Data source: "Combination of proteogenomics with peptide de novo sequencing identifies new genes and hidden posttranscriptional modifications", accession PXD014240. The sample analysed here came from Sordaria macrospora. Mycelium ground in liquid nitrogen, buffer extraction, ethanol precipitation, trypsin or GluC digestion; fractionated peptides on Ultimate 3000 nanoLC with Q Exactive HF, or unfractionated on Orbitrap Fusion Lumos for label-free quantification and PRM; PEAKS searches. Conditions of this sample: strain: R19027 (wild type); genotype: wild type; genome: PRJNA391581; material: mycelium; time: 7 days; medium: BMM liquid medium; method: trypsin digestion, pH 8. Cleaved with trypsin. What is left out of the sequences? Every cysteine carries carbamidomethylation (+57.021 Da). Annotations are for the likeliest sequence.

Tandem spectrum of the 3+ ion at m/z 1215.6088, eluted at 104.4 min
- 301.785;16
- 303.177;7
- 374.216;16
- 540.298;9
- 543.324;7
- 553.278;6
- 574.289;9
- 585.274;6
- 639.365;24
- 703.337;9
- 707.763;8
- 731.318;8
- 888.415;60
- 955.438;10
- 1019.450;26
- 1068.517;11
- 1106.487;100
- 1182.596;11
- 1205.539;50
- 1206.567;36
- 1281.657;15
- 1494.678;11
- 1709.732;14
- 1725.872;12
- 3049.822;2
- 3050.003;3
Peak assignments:
| m/z | ion |
|---|---|
| 1106.487 | y10 |
| 888.415 | y8 |
| 1205.539 | y11 |
| 1019.450 | y9 |
| 639.365 | b6-H2O |
| 374.216 | y3 |
| 574.289 | y5 |
| 703.337 | y6 |
| 540.298 | b5-H2O |
| 303.177 | y2 |
Proposed peptides:
1) LIETTVPEEAVKDADILVTDTWVSMGQEAEAQR, probability 90%
Modified residues: none; Precursor error: +3.2 ppm; Protein's organism: Sordaria macrospora; Precursor neutral mass: 3643.805 Da; Order taken from the database: L1-W22, G26-Q27, A29-E30, Q32-R33